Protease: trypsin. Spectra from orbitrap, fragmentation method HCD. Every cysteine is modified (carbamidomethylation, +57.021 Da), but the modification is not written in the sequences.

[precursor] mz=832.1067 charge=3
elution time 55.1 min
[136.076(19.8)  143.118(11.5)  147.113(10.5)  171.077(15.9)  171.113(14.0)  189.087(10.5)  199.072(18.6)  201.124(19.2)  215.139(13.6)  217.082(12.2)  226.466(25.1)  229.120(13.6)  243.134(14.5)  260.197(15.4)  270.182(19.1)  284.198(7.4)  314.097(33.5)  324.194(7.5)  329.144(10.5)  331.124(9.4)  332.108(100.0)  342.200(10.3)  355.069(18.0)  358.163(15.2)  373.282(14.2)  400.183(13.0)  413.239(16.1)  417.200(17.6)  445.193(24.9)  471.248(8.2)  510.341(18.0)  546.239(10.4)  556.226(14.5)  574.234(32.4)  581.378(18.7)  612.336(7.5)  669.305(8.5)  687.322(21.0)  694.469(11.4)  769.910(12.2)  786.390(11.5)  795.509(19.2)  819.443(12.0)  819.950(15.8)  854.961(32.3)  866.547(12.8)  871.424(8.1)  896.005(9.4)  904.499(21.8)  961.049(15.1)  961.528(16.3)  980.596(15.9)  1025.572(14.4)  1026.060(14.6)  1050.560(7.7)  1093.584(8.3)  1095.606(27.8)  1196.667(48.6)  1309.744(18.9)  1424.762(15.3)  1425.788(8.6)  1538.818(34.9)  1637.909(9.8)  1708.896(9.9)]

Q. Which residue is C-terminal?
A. Residue: lysine (K).

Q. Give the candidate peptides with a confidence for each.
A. N[+0.9840]TDIEIVAVNDLTDNATLAHLLK
ID confidence: near certain

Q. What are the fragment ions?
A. int VA-CO = 143.118 | y(1) = 147.113 | int VA = 171.113 | a(2) = 189.087 | b(2)-H2O = 199.072 | int DI-CO = 201.124 | int LT = 215.139 | b(2) = 217.082 | int DI = 229.120 | int IE = 243.134 | y(2) = 260.197 | int VAV = 270.182 | int IVA = 284.198 | b(3)-H2O = 314.097 | int EIV-H2O = 324.194 | int VND = 329.144 | int TDN = 331.124 | b(3) = 332.108 | int EIV = 342.200 | int DIE = 358.163 | y(3) = 373.282 | int AVND = 400.183 | int EIVA = 413.239 | a(4) = 417.200 | b(4) = 445.193 | int DIEI = 471.248 | y(4) = 510.341 | a(5) = 546.239 | b(5)-H2O = 556.226 | b(5) = 574.234 | y(5) = 581.378 | b(6)-H2O = 669.305 | b(6) = 687.322 | y(6) = 694.469 | y(14)++ = 769.910 | b(7) = 786.390 | y(7) = 795.509 | y(15)++ = 819.443 | y(15)++ M+1 = 819.950 | y(16)++ = 854.961 | y(8) = 866.547 | y(17)++ = 904.499 | y(18)++ = 961.049 | y(9) = 980.596 | y(19)++ = 1025.572 | y(10) = 1095.606 | y(11) = 1196.667 | y(12) = 1309.744 | y(13) = 1424.762 | y(14) = 1538.818

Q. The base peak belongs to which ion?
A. m/z 332.108 is assigned as b(3), that is, the first 3 residues (NTD), charge 1+.

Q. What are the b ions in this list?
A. b2, b3, b4, b5, b6 and b7.